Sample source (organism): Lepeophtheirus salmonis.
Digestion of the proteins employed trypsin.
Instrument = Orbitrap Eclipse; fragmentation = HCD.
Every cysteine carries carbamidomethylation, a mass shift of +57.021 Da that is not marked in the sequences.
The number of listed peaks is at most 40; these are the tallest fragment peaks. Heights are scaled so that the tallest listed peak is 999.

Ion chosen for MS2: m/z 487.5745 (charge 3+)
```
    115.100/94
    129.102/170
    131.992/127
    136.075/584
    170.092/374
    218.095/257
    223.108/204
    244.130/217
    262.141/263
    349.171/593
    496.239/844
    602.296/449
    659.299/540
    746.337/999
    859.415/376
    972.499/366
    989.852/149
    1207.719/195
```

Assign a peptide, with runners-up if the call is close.
* NMDKIISYFSDK, secure, 99%

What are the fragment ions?
129.10: y1-H2O+
136.08: immonium Y
218.10: a2+
244.13: y2-H2O+
262.14: y2+
349.17: y3+
496.24: y4+
602.30: b5+
659.30: y5+
746.34: y6+
859.42: y7+
972.50: y8+

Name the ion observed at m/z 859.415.
m/z: 859.415 | Ion: y7+ | Description: the last 7 residues (ISYFSDK), charge 1+

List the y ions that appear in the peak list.
y2, y3, y4, y5, y6, y7 and y8.

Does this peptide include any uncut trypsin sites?
Missed sites: 1, after K4.

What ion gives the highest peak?
m/z 746.337, ion y6+, the last 6 residues (SYFSDK), charge 1+.